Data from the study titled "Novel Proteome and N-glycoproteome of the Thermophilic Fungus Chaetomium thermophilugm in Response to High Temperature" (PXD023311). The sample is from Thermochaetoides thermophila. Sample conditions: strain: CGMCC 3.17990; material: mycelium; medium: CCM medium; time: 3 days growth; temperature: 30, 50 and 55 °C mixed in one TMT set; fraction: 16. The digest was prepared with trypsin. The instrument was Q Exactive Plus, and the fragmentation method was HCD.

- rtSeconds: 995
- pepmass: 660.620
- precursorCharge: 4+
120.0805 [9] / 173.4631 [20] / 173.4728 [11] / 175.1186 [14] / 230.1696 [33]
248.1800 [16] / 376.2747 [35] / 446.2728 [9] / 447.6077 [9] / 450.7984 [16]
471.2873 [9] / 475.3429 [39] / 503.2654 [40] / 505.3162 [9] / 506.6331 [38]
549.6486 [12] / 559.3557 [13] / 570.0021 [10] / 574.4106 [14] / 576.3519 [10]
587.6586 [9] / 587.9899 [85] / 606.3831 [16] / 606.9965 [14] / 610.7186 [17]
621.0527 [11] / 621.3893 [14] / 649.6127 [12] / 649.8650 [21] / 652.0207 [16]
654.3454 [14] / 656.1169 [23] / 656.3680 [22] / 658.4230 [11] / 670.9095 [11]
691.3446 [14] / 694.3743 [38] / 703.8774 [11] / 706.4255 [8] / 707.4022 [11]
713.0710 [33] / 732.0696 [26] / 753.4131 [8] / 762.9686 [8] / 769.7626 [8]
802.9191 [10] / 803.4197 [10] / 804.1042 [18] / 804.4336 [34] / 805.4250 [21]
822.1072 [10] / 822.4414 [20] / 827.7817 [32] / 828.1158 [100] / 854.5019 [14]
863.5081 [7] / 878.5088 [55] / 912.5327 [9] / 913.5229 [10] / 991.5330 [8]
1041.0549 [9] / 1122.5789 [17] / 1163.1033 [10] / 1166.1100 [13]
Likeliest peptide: [+229.1629]-TGDQGK[+229.1629]K[+229.1629]DEDGYVIITGR
Estimated probability: 99%
Mods: a TMT 6/10/11-plex tag on the N-terminus, a TMT 6/10/11-plex tag on K6 and a TMT 6/10/11-plex tag on K7 | Theoretical neutral mass: 2638.4535 Da | Explained intensity: 41% | Cleavages seen: 10 of 17 | Neutral mass: 2638.451 Da | Residues the ladder does not order: T1-D3, Q4-D8, T16-G17
Assignments:
587.9899 → b_10+++
878.5088 → y_8+
503.2654 → b_3+
506.6331 → b_8+++
694.3743 → b_13+++
230.1696 → cleaved tag
713.0710 → y_15+++
732.0696 → b_14+++
656.1169 → prec-H2O++++
656.3680 → prec-NH3++++
1122.5789 → y_10+
175.1186 → y_1+
606.9965 → b_11+++
559.3557 → y_5+
549.6486 → b_9+++
658.4230 → y_6+
1041.0549 → b_13++
446.2728 → y_4+
769.7626 → b_15+++
991.5330 → b_12++